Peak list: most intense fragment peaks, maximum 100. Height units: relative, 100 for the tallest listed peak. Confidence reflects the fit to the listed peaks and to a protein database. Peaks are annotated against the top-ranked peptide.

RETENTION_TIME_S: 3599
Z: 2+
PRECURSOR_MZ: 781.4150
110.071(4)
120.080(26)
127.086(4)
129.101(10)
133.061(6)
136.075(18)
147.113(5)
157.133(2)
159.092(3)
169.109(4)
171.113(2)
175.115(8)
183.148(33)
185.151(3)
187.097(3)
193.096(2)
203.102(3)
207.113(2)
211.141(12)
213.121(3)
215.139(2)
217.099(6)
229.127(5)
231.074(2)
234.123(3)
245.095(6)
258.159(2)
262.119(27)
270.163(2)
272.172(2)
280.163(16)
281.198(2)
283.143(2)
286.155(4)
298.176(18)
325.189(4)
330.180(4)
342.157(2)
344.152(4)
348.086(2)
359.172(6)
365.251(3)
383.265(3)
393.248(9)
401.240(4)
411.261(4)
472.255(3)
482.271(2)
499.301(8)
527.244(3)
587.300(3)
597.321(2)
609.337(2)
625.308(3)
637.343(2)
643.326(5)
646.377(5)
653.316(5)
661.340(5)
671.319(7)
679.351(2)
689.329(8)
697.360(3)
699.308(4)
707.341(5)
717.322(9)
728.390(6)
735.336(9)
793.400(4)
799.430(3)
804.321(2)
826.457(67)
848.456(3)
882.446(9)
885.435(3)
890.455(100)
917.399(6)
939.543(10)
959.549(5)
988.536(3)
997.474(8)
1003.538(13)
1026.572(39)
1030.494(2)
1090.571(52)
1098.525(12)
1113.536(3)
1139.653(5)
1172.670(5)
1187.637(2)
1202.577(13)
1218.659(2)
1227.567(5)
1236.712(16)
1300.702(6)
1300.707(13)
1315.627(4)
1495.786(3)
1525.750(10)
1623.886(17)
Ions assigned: 499.301 = y5 | 793.400 = y7 | 890.455 = y8 | 1003.538 = y9 | 1090.571 = y10 | 1300.707 = y12 | 262.119 = b2 | 359.172 = b3 | 472.255 = b4 | 482.271 = y5-NH3 | 826.457 = y8-CH4SO | 939.543 = y9-CH4SO | 1026.572 = y10-CH4SO | 1139.653 = y11-CH4SO | 1236.712 = y12-CH4SO | 245.095 = b2-NH3 | 234.123 = a2 | 280.163 = internal-PIS-H2O | 298.176 = internal-PIS | 325.189 = internal-NPI | 411.261 = internal-PISL | 120.080 = imm F
Match: FNPISLPM(ox)FPGGIR, secure, 99%
Modifications: oxidation on M8
Formula: C73H112N18O18S
Theoretical neutral mass: 1560.8123 Da
Mass error: +2.0 ppm
Backbone bonds with an ion: 7 of 13
Precursor neutral mass: 1560.815 Da
Stretches of unproven order: F1-N2, M8-F9, P10-R14

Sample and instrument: Protein digestion was performed with trypsin.